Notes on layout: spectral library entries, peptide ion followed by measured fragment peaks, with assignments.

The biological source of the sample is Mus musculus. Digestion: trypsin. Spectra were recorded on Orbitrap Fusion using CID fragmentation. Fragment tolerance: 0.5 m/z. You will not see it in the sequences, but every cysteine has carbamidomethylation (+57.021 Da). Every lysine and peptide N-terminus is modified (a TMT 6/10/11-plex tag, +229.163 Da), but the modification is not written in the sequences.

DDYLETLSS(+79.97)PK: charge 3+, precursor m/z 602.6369
237.36=47
300.36=23
315.06=74
364.41=90 y4 2+
376.26=51 y1
420.54=34
471.19=73 y6 2+
472.06=31
473.25=372 y2
473.87=36
474.50=92
475.33=26
483.74=100 b6 2+
484.38=29
531.37=577 b7-H2O 2+
535.72=31 y7 2+
540.41=326 b7 2+
558.07=65
564.09=999
569.89=242 parent-H3PO4 3+
575.20=29
578.34=32
583.86=232
590.75=85
596.50=62
609.56=132
611.38=40
622.28=22 y3-H2O
640.33=137 y3
641.28=25 y3 isotope
727.38=219 y4
728.61=47
736.42=29 b4
865.44=50 b5
866.23=33
948.69=71
966.45=88 b6
967.54=29 b6 isotope
1079.46=49 b7
1080.64=22 b7 isotope
Chance of being right: 99%